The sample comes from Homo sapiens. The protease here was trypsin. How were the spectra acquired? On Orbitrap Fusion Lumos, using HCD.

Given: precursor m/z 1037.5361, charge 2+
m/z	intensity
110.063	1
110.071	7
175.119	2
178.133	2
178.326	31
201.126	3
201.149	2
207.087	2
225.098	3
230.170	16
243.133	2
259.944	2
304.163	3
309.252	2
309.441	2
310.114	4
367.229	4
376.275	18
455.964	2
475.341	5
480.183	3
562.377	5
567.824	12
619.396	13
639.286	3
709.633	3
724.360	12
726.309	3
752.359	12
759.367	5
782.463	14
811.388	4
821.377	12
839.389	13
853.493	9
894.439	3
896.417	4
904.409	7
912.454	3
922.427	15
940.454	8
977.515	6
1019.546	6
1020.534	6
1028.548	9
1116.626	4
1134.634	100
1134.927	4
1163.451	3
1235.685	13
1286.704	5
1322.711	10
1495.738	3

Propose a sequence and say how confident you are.
1. LSLEGDHSTPPSAYGSVK(+229.16) (prob. 99%)

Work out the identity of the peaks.
- 110.07: imm H
- 201.13: b2
- 207.09: int(HS-18)
- 225.10: int(HS)
- 230.17: cleaved tag
- 243.13: int(LE)
- 310.11: int(GDH)
- 376.28: y1
- 475.34: y2
- 562.38: y3
- 567.82: y9(2+)
- 619.40: y4
- 724.36: a7
- 752.36: b7
- 782.46: y5
- 821.38: b8-18
- 839.39: b8
- 853.49: y6
- 922.43: b9-18
- 940.45: b9
- 1028.55: prec-18(2+)
- 1116.63: y9-18
- 1134.63: y9
- 1235.69: y10
- 1322.71: y11

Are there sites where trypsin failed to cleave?
There are none.

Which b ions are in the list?
b2, b7, b8 and b9.